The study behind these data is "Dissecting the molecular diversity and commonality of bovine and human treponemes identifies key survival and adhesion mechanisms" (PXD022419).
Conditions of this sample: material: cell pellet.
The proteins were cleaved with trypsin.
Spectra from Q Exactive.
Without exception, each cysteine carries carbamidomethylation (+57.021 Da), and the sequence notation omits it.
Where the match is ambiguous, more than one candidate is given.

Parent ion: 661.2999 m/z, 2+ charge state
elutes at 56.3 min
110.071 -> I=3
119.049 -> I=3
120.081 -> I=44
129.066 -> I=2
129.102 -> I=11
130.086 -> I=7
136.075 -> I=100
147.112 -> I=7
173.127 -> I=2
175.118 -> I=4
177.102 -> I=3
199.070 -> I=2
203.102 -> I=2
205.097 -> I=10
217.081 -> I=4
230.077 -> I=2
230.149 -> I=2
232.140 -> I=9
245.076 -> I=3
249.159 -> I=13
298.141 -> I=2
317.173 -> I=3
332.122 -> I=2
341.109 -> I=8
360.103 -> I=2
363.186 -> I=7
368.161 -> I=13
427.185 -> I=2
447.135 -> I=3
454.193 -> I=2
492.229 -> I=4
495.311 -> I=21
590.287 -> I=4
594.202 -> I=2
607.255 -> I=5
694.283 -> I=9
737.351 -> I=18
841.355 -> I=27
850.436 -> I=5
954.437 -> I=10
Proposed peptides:
1. FGYIFSDEDTK	almost certain, 99%
Molecular formula: C61H84N12O21 | Precursor error: -1.6 ppm | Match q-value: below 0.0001 | Source protein: Protein translocase subunit SecA (secA, A0AA87NRB2) | Residues: 727-737 | Measured neutral mass: 1320.585 Da | Stretches of unproven order: F1-G2, D9-T10
Assigned peaks: 136.08 imm(Y); 120.08 imm(F); 841.36 y7; 368.16 b3; 129.10 y1-H2O; 205.10 b2; 954.44 y8; 694.28 y6; 147.11 y1; 130.09 y1-NH3; 363.19 y3; 607.26 y5; 492.23 y4; 217.08 internal DT; 447.14 internal SDED; 245.08 internal DE; 177.10 a2; 230.15 y2-H2O; 199.07 internal DT-H2O; 360.10 internal DED